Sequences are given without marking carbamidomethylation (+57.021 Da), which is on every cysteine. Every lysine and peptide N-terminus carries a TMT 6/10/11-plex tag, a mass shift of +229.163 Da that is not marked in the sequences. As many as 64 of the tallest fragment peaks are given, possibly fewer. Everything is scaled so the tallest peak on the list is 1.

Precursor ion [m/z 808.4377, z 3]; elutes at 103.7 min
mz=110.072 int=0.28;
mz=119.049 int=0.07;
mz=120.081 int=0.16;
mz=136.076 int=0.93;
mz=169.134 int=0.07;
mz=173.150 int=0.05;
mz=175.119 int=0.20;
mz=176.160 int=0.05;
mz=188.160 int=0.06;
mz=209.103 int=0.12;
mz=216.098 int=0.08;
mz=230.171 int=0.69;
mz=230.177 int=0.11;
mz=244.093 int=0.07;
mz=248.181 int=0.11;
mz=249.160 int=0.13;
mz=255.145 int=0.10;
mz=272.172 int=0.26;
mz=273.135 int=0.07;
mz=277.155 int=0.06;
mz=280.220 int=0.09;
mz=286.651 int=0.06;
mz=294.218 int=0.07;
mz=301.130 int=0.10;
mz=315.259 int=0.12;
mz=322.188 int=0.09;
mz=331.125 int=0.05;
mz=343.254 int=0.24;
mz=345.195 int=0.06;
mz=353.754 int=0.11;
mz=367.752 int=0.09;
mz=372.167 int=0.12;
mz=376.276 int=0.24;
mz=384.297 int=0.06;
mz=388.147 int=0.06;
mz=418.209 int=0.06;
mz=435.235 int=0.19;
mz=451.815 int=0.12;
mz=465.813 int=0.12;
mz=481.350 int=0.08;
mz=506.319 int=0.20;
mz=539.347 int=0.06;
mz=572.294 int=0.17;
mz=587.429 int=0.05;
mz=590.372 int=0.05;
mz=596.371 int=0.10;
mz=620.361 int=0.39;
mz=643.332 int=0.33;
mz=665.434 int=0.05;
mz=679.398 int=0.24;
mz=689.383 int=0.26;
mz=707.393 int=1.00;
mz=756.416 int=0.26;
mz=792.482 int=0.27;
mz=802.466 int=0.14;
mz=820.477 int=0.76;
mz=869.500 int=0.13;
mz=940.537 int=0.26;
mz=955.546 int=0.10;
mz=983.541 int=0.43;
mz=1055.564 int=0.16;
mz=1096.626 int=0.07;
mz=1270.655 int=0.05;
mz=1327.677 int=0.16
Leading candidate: IYNSIYIGSQDALIAHYPR, firm
Mods: only the fixed ones | Elemental formula: C109[13C]4H172N27[15N]O31 | Theoretical neutral mass: 2422.2848 Da | Backbone bonds with an ion: 17 of 18 | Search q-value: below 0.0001 | Precursor neutral mass: 2422.291 Da
Fragment annotation: imm(H) (110.072) | imm(Y) (136.076) | y1 (175.119) | internal-AH (209.103) | internal-SQ (216.098) | cleaved tag (230.171) | internal-QD (244.093) | internal-IY-CO (249.160) | y2-NH3 (255.145) | y2 (272.172) | internal-HY-CO (273.135) | internal-IY (277.155) | y4 2+ (286.651) | internal-HY (301.130) | a1 (315.259) | internal-IAH (322.188) | internal-SQD (331.125) | b1 (343.254) | internal-AHY (372.167) | internal-GSQD (388.147) | y3-NH3 (418.209) | y3 (435.235) | b2 (506.319) | y4 (572.294) | b3 (620.361) | y5 (643.332) | a4 (679.398) | b4-H2O (689.383) | b4 (707.393) | y6 (756.416) | a5 (792.482) | b5-H2O (802.466) | b5 (820.477) | y7 (869.500) | y8 (940.537) | a6 (955.546) | b6 (983.541) | y9 (1055.564) | b7 (1096.626) | y11 (1270.655) | y12 (1327.677)

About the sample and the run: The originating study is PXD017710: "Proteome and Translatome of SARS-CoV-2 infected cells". Sample organism: Homo sapiens. Sample conditions: run type: fraction series; material: cells; fraction: 6. enzyme=trypsin. MS2 spectra: HCD, acquired on Q Exactive HF.